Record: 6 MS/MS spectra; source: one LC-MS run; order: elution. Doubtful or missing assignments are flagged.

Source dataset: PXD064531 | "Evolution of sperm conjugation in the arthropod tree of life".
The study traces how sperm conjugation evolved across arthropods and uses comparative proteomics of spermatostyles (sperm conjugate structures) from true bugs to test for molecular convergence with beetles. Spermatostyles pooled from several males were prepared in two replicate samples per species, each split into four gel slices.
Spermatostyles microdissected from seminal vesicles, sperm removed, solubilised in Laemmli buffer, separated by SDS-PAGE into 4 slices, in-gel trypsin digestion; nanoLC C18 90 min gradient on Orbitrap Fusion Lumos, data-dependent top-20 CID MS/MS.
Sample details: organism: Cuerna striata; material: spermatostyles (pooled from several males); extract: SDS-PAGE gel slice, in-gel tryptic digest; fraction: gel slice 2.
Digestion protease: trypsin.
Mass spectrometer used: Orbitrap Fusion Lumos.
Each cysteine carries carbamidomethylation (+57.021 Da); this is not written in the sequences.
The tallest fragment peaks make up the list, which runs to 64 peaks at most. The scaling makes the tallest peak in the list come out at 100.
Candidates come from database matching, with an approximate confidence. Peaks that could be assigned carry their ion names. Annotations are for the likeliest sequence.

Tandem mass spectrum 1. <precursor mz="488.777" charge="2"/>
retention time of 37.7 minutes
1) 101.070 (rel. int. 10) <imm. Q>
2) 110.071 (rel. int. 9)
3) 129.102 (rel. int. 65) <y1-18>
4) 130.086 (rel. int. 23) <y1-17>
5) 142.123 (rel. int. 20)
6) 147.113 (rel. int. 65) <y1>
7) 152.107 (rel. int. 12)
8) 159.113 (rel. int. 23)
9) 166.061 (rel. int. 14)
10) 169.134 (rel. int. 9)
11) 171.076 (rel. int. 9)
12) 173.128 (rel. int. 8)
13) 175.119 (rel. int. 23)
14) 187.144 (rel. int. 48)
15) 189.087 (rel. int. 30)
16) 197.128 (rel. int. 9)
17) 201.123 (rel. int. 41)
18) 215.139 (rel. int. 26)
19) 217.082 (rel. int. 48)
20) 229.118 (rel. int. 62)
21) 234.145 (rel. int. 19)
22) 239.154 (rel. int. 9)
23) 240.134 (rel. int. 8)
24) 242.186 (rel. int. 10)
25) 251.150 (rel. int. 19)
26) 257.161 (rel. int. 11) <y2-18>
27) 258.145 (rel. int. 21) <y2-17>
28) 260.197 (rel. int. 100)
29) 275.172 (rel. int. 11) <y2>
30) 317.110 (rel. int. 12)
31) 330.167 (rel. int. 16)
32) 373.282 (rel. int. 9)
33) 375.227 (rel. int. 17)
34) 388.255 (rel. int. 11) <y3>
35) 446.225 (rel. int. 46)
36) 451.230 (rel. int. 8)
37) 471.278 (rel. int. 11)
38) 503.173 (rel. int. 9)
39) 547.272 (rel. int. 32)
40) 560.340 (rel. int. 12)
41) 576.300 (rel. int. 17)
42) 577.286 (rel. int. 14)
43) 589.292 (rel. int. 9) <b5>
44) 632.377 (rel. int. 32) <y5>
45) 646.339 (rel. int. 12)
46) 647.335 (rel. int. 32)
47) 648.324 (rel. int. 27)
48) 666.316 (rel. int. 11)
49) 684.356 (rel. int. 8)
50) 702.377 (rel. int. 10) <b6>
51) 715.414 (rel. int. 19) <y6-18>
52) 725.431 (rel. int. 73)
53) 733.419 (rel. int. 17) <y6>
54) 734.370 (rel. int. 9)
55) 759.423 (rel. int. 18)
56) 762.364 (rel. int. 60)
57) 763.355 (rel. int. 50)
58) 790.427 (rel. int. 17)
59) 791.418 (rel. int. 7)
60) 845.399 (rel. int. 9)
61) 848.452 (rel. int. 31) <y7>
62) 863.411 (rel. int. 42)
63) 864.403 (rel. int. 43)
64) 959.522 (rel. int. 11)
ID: KDTPFLQK - secure, 99%
Modified residues: none | Formula: C45H73N11O13 | Neutral mass: 975.539 Da

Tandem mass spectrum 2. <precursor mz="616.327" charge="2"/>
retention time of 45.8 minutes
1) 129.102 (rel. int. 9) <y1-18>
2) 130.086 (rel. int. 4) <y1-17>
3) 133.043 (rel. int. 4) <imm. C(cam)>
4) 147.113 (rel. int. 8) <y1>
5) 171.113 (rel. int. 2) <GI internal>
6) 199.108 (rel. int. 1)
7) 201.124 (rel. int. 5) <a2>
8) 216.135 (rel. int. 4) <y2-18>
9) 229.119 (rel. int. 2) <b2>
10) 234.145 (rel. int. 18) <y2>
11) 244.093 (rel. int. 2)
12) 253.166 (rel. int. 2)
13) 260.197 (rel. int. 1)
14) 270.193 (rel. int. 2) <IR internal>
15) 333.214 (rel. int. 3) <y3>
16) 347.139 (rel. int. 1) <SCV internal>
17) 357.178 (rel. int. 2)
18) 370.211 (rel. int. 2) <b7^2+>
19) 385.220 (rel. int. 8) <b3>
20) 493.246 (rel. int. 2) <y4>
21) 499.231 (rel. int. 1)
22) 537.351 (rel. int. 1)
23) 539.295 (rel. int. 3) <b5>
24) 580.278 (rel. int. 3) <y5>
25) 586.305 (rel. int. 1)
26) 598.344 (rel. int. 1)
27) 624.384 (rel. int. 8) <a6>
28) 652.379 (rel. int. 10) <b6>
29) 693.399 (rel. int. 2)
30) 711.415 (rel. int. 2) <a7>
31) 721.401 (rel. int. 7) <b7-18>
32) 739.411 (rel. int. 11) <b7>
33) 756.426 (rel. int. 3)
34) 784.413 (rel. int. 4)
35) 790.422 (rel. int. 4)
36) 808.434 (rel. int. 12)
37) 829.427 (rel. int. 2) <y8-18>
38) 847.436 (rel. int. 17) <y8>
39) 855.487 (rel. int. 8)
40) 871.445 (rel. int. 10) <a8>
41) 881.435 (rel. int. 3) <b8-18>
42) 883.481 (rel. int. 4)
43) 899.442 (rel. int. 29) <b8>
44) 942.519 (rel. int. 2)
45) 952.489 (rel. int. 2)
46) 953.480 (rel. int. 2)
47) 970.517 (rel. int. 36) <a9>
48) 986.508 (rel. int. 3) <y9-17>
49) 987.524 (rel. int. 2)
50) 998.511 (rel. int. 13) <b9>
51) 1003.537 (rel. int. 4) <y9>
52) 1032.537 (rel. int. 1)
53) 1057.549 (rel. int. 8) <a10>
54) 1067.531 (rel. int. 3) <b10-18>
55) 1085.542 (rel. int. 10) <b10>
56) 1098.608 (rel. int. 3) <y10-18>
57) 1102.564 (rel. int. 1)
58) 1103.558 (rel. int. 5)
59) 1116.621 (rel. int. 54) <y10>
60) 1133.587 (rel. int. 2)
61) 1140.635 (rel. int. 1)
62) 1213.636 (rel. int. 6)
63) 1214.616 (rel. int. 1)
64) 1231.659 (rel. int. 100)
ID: DIRPGISCVSK - secure, 99%
Modified residues: only the fixed ones | Formula: C51H90N16O17S | Neutral mass: 1230.639 Da

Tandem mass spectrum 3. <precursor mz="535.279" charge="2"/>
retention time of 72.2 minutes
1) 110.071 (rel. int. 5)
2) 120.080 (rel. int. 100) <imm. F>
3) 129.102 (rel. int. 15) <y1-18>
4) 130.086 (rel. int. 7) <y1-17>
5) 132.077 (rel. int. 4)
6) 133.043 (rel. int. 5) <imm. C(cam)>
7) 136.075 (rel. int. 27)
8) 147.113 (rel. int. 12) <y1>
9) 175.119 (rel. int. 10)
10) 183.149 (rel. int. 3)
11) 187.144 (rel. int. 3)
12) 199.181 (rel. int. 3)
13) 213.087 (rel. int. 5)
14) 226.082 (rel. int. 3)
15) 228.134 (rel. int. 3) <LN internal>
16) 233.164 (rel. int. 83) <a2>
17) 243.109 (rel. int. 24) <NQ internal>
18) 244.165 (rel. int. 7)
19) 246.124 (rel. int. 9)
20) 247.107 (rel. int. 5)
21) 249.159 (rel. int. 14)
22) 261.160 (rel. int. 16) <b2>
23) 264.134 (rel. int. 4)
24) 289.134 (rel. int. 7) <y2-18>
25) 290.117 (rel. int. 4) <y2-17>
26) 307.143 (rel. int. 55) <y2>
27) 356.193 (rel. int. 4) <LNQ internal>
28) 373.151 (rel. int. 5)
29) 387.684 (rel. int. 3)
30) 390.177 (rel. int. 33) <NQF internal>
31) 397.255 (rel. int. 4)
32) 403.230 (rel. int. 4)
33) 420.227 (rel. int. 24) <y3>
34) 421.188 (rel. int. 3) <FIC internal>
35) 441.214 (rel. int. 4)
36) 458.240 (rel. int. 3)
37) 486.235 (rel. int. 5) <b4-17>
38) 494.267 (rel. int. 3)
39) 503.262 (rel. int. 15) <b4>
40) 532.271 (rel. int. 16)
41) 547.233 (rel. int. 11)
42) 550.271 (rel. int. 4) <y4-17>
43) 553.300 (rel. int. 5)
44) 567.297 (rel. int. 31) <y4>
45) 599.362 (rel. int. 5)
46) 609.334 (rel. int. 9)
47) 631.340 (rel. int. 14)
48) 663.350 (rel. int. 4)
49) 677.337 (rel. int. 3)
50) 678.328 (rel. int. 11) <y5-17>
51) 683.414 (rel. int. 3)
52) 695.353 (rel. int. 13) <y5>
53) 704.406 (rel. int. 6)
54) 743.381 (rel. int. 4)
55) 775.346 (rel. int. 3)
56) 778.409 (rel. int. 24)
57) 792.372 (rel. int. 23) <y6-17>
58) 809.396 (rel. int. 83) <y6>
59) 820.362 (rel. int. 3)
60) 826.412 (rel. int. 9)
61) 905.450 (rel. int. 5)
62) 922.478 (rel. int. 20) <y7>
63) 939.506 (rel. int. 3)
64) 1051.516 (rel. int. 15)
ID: FLNQFICK - secure, 99%
Modified residues: only the fixed ones | Formula: C50H76N12O12S | Neutral mass: 1068.543 Da

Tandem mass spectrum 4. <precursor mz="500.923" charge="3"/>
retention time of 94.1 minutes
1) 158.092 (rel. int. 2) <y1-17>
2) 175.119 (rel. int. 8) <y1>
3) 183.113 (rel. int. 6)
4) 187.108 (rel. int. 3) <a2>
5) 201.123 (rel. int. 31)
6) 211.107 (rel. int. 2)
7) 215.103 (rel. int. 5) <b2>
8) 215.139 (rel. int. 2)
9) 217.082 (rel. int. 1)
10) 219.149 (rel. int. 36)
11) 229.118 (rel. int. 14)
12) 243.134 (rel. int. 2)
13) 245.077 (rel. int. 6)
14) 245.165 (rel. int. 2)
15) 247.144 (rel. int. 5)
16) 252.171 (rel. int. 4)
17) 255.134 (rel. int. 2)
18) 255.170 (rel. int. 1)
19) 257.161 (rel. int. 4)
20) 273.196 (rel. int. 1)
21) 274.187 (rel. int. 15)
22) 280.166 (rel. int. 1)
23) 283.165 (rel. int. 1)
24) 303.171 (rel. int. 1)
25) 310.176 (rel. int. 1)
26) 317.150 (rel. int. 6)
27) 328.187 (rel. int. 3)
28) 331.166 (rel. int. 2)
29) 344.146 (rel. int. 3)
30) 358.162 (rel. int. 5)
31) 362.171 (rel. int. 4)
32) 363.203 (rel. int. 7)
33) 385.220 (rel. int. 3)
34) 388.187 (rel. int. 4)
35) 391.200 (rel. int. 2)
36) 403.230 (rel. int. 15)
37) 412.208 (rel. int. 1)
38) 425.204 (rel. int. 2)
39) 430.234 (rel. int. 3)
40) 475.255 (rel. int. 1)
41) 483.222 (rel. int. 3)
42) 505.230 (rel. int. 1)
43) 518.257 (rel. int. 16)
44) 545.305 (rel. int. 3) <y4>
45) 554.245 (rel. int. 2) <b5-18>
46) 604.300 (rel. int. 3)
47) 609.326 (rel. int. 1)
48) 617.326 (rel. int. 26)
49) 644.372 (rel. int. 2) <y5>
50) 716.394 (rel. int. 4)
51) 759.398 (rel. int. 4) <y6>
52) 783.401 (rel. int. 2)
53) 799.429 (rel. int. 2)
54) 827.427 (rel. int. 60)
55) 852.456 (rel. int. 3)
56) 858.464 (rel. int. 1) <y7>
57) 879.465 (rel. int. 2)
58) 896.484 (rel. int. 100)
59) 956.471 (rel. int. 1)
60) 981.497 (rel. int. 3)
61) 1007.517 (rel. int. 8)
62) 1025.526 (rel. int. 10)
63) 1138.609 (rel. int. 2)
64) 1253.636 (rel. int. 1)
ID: N(deam)VDELAVDVEQLR - favoured, 75%
Neutral mass: 1499.747 Da

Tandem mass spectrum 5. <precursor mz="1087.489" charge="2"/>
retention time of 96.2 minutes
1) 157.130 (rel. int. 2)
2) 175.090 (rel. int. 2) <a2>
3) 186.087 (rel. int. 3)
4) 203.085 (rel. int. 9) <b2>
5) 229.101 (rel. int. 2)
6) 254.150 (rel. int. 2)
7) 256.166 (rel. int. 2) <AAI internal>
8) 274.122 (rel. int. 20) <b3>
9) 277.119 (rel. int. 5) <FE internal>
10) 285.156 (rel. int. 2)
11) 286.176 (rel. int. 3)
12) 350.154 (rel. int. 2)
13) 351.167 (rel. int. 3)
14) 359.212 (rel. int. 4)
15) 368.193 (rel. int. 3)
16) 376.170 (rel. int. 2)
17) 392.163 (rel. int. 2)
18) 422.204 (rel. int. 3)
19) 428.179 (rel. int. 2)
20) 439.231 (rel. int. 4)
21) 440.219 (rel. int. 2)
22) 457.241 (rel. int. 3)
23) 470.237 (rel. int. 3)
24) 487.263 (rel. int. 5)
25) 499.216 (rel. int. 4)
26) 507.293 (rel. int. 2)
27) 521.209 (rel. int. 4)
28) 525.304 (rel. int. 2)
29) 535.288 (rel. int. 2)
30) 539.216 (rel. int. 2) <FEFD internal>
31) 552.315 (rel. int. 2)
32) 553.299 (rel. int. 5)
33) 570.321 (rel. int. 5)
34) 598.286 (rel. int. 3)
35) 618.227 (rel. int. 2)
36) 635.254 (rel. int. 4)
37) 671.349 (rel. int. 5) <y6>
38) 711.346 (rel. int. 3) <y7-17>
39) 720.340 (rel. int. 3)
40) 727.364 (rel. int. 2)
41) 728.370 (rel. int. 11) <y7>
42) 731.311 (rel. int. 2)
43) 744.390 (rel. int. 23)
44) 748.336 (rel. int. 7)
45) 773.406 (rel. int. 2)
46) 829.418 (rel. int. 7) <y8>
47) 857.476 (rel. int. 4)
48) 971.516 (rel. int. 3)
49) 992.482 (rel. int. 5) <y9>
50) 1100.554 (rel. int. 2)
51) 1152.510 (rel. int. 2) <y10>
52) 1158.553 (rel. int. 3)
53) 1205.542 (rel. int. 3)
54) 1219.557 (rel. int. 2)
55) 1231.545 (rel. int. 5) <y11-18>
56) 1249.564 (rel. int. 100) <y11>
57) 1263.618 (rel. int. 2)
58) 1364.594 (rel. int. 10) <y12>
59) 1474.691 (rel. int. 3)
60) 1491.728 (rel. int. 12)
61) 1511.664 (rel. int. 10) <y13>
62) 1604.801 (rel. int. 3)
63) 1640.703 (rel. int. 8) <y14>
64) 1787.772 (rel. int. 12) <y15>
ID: MAAIFEFDPCYTGP(ox)PAQSR - outside chance, 35% / MAAIFEFDPCYTGPP(ox)AQSR - outside chance, 35%
Same sequence; the site is what is uncertain.
Neutral mass: 2172.963 Da

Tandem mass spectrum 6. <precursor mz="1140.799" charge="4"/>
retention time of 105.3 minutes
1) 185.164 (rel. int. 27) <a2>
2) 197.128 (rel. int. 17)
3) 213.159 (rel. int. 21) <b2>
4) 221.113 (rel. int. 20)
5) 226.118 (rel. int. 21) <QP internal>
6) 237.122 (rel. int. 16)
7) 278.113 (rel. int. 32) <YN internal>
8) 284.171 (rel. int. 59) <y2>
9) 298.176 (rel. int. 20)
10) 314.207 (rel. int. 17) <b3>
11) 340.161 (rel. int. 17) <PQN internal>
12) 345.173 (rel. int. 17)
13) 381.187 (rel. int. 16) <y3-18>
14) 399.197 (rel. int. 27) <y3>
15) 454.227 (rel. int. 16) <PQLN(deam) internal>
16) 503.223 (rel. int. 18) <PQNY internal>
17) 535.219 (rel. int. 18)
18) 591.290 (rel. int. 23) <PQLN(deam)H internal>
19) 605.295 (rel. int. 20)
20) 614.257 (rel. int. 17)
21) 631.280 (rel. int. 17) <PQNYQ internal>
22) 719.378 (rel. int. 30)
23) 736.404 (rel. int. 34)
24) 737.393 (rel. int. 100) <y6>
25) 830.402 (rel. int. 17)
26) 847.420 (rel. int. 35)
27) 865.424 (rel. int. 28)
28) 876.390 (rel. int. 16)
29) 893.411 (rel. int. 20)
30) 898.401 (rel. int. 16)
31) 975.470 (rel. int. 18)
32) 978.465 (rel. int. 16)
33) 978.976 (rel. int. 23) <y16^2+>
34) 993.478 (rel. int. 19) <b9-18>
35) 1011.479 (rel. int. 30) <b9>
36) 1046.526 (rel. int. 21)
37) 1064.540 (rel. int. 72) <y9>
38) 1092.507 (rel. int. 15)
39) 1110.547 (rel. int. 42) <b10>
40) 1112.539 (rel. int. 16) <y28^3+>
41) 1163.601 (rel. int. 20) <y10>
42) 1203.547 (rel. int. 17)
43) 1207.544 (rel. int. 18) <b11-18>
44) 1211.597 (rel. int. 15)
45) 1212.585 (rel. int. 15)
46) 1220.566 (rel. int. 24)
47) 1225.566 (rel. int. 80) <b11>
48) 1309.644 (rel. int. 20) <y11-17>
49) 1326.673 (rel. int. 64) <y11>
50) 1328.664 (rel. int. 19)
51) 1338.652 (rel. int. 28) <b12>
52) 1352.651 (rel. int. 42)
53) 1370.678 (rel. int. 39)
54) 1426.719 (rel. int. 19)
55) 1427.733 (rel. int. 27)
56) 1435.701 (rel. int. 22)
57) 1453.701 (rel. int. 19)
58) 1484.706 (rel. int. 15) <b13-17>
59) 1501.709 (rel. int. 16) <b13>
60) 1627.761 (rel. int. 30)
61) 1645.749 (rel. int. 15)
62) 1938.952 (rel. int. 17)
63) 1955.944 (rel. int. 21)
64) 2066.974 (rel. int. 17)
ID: LVTYFGNSEVDLYNVINYGQGEQPQNYQYVAQQPQLN(deam)HK - probable, 85%
Modified residues: deamidation on N37 | Formula: C205H299N53O66 | Neutral mass: 4559.167 Da